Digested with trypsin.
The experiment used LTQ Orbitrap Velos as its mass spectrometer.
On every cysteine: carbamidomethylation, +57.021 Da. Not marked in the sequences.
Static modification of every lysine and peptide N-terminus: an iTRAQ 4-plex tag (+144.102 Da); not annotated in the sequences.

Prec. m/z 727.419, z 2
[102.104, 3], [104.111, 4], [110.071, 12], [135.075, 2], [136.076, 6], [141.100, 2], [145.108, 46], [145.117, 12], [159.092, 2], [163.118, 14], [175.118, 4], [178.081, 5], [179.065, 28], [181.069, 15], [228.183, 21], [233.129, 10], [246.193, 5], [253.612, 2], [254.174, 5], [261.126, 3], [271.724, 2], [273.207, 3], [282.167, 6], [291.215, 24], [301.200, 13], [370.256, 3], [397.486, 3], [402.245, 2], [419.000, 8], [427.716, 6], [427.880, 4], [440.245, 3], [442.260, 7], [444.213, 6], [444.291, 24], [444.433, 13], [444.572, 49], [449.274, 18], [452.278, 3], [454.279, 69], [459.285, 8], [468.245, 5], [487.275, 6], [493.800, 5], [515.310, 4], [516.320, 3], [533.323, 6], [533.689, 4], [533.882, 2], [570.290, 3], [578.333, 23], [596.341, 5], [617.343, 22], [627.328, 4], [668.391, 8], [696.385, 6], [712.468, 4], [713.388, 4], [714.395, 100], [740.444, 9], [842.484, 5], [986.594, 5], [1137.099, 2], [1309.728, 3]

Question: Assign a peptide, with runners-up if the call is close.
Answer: HWKPYYK (0.99)

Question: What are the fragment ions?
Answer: 110.071 immonium H | 136.076 immonium Y | 145.108 whole tag | 159.092 immonium W | 233.129 int PY-CO | 254.174 a(1) | 261.126 int PY | 273.207 y(1)-H2O | 282.167 b(1) | 291.215 y(1) | 370.256 int KP | 454.279 y(2) | 459.285 int WK | 468.245 b(2) | 493.800 y(5)++ | 533.323 int KPY | 578.333 y(6)-NH3++ | 617.343 y(3) | 696.385 y(4)-H2O | 714.395 y(4) | 740.444 b(3) | 986.594 y(5)